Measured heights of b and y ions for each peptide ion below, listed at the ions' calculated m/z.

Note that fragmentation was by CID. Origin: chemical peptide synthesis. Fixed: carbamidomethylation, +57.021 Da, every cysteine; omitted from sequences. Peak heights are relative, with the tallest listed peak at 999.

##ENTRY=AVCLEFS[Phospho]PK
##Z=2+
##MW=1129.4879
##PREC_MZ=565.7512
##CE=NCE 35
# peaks
171.113, 40 b2;
244.166, 30 y2;
331.143, 170 b3;
400.683, 20 y6²⁺;
411.164, 190 y3;
444.228, 80 b4;
480.698, 999 y7²⁺;
530.233, 60 y8²⁺;
558.232, 110 y4;
573.270, 20 b5;
687.275, 150 y5;
720.339, 130 b6;
800.359, 260 y6;
960.390, 280 y7;
984.390, 10 b8
$$$$

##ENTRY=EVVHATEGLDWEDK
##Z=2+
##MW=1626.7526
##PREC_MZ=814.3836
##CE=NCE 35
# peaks
262.140, 40 y2;
391.182, 20 y3;
465.246, 80 b4;
536.283, 110 b5;
577.262, 300 y4;
619.296, 50 b11²⁺;
637.330, 40 b6;
650.794, 519 y11²⁺;
692.289, 120 y5;
700.328, 260 y12²⁺;
749.862, 40 y13²⁺;
766.373, 80 b7;
805.373, 999 y6;
823.394, 30 b8;
862.394, 250 y7;
936.479, 70 b9;
991.437, 130 y8;
1051.505, 200 b10;
1092.484, 480 y9;
1163.521, 500 y10;
1237.585, 50 b11;
1300.580, 160 y11;
1366.627, 90 b12;
1399.649, 30 y12;
1481.654, 80 b13
$$$$

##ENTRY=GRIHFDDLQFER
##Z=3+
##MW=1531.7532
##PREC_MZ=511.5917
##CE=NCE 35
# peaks
175.119, 34 y1;
232.640, 103 b4²⁺;
304.162, 69 y2;
306.174, 103 b5²⁺;
327.214, 69 b3;
363.688, 344 b6²⁺;
404.203, 69 y6²⁺;
421.201, 999 b7²⁺;
451.230, 413 y3;
461.717, 241 y7²⁺;
464.273, 482 b4;
477.743, 276 b8²⁺;
535.251, 69 y8²⁺;
541.773, 172 b9²⁺;
579.289, 413 y4;
611.341, 34 b5;
615.307, 69 b10²⁺;
660.323, 34 y10²⁺;
679.828, 69 b11²⁺;
692.373, 172 y5;
726.368, 69 b6;
738.373, 276 y11²⁺;
807.400, 310 y6;
841.395, 103 b7;
922.427, 138 y7;
954.479, 34 b8
$$$$

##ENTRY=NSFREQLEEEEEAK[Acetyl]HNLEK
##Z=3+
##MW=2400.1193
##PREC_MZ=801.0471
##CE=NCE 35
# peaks
252.145, 20 y4²⁺;
276.155, 80 y2;
317.651, 20 b5²⁺;
320.674, 40 y5²⁺;
349.151, 30 b3;
381.680, 20 b6²⁺;
389.239, 80 y3;
405.727, 50 y6²⁺;
438.222, 30 b7²⁺;
441.246, 140 y7²⁺;
503.282, 370 y4;
505.252, 70 b4;
505.767, 70 y8²⁺;
567.265, 60 b9²⁺;
570.288, 150 y9²⁺;
631.786, 130 b10²⁺;
634.294, 150 b5;
640.341, 470 y5;
696.307, 90 b11²⁺;
699.331, 200 y11²⁺;
760.829, 110 b12²⁺;
762.353, 170 b6;
763.852, 180 y12²⁺;
796.347, 10 b13²⁺;
810.447, 220 y6;
820.394, 30 y13²⁺;
875.437, 310 b7;
881.484, 380 y7;
884.423, 80 y14²⁺;
948.945, 60 y15²⁺;
949.929, 230 b15²⁺;
1004.480, 340 b8;
1006.951, 559 b16²⁺;
1010.527, 340 y8;
1063.493, 400 b17²⁺;
1100.529, 100 y17²⁺;
1128.014, 999 b18²⁺;
1133.522, 200 b9;
1139.569, 160 y9;
1144.046, 60 y18²⁺;
1262.565, 170 b10;
1268.612, 60 y10;
1391.607, 30 b11;
1397.654, 70 y11;
1520.650, 20 b12;
1591.687, 50 b13;
1639.781, 10 y13;
1761.793, 90 b14
$$$$